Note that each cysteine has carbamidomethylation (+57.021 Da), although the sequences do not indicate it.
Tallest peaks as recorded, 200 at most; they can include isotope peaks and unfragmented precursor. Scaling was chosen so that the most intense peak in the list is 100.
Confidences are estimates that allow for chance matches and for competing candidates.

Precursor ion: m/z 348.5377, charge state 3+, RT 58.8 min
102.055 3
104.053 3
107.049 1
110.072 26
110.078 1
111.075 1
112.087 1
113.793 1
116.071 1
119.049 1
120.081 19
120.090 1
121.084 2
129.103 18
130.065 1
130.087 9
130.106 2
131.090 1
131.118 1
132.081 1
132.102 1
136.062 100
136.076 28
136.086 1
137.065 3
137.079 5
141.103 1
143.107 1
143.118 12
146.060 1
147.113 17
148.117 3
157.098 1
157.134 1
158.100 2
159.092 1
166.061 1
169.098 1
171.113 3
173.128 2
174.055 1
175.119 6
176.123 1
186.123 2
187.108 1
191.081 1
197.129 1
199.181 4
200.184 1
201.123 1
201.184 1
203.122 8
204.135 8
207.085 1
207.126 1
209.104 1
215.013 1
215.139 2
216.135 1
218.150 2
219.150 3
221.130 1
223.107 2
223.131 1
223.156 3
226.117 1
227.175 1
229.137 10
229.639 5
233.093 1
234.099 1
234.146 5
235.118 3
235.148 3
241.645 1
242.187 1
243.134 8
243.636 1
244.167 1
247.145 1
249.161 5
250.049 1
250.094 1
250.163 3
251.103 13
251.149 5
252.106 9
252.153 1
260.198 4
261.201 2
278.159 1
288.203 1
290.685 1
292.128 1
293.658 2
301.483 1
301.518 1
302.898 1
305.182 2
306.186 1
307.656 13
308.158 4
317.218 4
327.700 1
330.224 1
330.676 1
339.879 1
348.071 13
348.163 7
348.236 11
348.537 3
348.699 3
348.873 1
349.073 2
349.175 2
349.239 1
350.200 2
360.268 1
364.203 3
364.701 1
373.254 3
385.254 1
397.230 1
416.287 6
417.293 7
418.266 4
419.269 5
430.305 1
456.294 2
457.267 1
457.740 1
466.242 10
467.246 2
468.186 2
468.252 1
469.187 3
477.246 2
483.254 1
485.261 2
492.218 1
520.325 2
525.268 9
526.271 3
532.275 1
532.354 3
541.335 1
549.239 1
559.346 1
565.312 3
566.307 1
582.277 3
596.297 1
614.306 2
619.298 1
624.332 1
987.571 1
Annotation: imm. H 110.072, y1-H2O 129.103, y1 147.113, b5 2+ 307.656, y1-NH3 130.087, b4 2+ 243.134, y2 204.135, b2 251.149, b5 2+ isotope 308.158, y3 317.218, b6 2+ 364.203, a2 223.156, parent 3+ 348.537, imm. E 102.055, y1 isotope 148.117, b4 485.261, y2-H2O 186.123, int. LPHE 477.246, b5 614.306, y1-H2O isotope 130.106, b5-H2O 596.297, b4 2+ isotope 243.636, b2 isotope 252.153, y5 559.346, y4 430.305, parent 3+ isotope 348.873, y2-NH3 187.108, imm. H isotope 111.075, y1-NH3 isotope 131.090, y5-H2O 541.335, y7 2+ 397.230, a4 457.267
Match: HLPHELLGK, probability 99%
Mods: none; Calculated mass: 1042.5924 Da; Bonds covered: 6 of 8; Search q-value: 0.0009; Protein: Small ribosomal subunit protein mS29 (DAP3, A0A8V1ADP8); Species: Gallus gallus; Observed mass: 1042.591 Da; Termini: one end was not made by the enzyme; Residues whose order the peaks leave open: H1-L2, P3-H4

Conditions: Conditions of this sample: organism: Gallus gallus; fraction: high-pH fraction 7. The protease here was trypsin. Instrument and fragmentation method: Q Exactive, HCD.